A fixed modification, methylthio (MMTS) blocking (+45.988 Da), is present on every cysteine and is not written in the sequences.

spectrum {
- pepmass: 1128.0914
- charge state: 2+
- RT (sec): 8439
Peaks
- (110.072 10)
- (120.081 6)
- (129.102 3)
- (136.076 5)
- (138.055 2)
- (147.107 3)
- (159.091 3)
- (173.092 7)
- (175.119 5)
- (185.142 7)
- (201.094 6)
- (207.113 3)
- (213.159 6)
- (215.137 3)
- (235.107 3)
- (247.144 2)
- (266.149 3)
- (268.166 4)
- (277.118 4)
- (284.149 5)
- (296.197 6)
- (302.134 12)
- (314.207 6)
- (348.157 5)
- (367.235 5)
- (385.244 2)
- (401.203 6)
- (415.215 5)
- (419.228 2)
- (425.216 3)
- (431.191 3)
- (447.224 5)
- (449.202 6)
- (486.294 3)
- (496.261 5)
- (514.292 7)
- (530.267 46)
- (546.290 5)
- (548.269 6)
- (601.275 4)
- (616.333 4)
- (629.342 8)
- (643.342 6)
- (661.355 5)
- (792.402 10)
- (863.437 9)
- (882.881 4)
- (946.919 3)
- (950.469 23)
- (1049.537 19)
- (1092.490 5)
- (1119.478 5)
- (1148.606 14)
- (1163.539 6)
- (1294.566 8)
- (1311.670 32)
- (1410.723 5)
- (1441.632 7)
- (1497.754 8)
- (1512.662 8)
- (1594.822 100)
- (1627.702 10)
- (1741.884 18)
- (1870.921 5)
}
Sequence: VLTAEFPSVYVVSAYVPNSGR
Conf.: very strong
Precursor mass error: +2.2 ppm
Cleavages seen: 14 of 20
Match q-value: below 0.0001
Species: Gallus gallus
Identified fragments: imm. F = 120.081; imm. Y = 136.076; internal TA = 173.092; y1 = 175.119; internal AY-CO = 207.113; b2 = 213.159; internal LT = 215.137; internal AY = 235.107; internal EF = 277.118; b3-H2O = 296.197; internal TAE = 302.134; b3 = 314.207; internal AEF = 348.157; b4-H2O = 367.235; b4 = 385.244; internal LTAE = 415.215; internal PSVY = 447.224; internal TAEF = 449.202; a5 = 486.294; b5 = 514.292; y5 = 530.267; internal PSVYV = 546.290; y6 = 629.342; b6-H2O = 643.342; b6 = 661.355; y7 = 792.402; y8 = 863.437; y9 = 950.469; y10 = 1049.537; y11 = 1148.606; y12 = 1311.670; y15 = 1594.822; y16 = 1741.884; y17 = 1870.921

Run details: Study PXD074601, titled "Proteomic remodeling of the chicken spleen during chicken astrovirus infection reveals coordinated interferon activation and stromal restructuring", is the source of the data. Organism: Gallus gallus. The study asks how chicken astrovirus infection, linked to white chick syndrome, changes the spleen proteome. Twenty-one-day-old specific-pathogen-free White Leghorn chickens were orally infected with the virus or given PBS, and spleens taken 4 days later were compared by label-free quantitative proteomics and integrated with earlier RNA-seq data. Sample details: strain: specific-pathogen-free White Leghorn; material: spleen; time: 4 days post-infection. Proteolysis was carried out with trypsin. Data acquired on Q Exactive.